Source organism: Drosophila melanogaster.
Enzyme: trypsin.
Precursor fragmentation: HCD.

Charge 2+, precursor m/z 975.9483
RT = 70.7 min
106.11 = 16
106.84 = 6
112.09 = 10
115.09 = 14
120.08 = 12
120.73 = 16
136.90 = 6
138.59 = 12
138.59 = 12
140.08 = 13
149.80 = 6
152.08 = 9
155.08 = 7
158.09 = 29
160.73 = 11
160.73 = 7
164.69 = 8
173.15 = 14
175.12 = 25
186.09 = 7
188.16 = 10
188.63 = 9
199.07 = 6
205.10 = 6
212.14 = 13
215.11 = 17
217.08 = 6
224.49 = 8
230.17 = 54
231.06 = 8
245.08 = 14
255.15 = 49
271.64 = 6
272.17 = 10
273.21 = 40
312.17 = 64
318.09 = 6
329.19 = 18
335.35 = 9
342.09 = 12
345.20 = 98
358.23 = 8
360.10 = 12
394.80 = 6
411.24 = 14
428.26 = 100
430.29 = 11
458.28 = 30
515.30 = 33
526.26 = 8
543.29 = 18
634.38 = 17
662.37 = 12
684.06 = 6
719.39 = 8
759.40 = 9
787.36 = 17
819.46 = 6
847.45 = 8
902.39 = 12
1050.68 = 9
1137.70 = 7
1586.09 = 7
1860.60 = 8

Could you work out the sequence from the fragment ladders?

Precursor m/z = 975.9483, charge = 2+, neutral mass = 1949.882 Da.

We read the y series from the C-terminus, starting from water plus a proton (19.018):
y1 175.12: +156.10 = R
y2 272.17: +97.05 = P
y3 329.19: +57.02 = G
y4 428.26: +99.07 = V
y5 543.29: +115.03 = D
y7 787.36: +244.07 = a mass that would fit D + E, or M(+15.99) + P
y8 902.39: +115.03 = D
Intact peptide (MH+) less the final y ion: 1048.50 = an unresolved gap

We read the b series from the N-terminus, starting from a proton (1.007):
b1 345.20: +344.19 = D with the terminal +229.16
b2 458.28: +113.08 = L/I
b3 515.30: +57.02 = G
b4 662.37: +147.07 = F
b5 719.39: +57.02 = G
b6 847.45: +128.06 = Q

Between the cleavages of b 847.45 and y 902.39, by the precursor mass: 202.06 = a mass that would fit D + S

Partial sequence: [TMT6plex]-DLGFGQ[gap 202.06]D[gap 244.07]DVGPR. Any L could be I.

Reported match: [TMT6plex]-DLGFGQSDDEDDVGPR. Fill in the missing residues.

SD weighs 202.059, for the gap of 202.06.
ED weighs 244.070, for the gap of 244.07.
Total: 1949.881 Da calculated, 1949.882 Da from the precursor.

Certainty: very strong, 99%
Explained peaks: [(112.09, "immonium R-NH3"), (120.08, "immonium F"), (155.08, "GP internal"), (158.09, "y1-NH3"), (175.12, "y1"), (186.09, "GQ internal"), (205.10, "GF internal"), (217.08, "DE-CO internal"), (230.17, "whole tag"), (231.06, "DD internal"), (245.08, "DE internal"), (255.15, "y2-NH3"), (272.17, "y2"), (312.17, "y3-NH3"), (318.09, "SDD internal"), (329.19, "y3"), (342.09, "DDE-H2O internal"), (345.20, "b1"), (360.10, "DDE internal"), (411.24, "y4-NH3"), (428.26, "y4"), (430.29, "a2"), (458.28, "b2"), (515.30, "b3"), (526.26, "y5-NH3"), (543.29, "y5"), (634.38, "a4"), (662.37, "b4"), (719.39, "b5"), (787.36, "y7"), (819.46, "a6"), (847.45, "b6"), (902.39, "y8")]